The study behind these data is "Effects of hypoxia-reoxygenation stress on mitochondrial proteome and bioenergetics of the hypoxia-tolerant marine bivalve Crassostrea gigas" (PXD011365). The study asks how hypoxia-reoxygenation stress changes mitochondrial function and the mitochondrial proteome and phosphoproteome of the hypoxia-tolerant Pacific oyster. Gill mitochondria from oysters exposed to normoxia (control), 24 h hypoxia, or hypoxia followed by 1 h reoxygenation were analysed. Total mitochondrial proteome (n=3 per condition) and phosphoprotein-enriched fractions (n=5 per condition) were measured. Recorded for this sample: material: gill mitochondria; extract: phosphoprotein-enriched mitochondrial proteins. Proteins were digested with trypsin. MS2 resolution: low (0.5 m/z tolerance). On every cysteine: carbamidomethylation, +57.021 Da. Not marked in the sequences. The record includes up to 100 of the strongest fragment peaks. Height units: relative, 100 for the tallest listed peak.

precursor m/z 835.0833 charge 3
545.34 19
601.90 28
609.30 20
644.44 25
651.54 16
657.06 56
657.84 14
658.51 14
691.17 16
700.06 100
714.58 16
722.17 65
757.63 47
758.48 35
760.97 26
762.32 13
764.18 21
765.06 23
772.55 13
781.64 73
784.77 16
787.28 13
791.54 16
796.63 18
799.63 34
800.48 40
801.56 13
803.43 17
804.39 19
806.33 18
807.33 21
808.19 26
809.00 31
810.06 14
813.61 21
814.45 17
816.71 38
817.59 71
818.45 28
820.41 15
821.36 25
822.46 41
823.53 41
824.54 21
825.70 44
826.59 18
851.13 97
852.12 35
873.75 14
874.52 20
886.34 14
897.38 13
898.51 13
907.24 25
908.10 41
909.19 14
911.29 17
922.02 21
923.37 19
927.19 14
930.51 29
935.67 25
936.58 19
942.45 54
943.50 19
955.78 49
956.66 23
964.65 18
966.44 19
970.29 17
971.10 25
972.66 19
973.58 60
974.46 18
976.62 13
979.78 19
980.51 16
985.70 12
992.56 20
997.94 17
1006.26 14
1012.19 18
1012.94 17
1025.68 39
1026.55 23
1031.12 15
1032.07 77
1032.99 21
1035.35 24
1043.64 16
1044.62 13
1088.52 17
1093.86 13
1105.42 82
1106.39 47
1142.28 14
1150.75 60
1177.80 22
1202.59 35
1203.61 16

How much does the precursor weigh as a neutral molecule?
Computed: 2502.228 Da. Method: (m/z − 1.00728) × 3.

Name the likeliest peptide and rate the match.
1) YEAGDHVAVYPVNDSELVDLIGK (confident)

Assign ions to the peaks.
700.06: y13^2+
1105.42: b10
781.64: y14^2+
1150.75: b21^2+
973.58: y9
942.45: b9
757.63: y7
1106.39: b10 isotope
1202.59: b11 or y11
930.51: b17^2+
601.90: b11^2+ or y11^2+
644.44: y6
943.50: b9 isotope
545.34: y5
974.46: y9 isotope
1088.52: y10
651.54: y12^2+ or b12^2+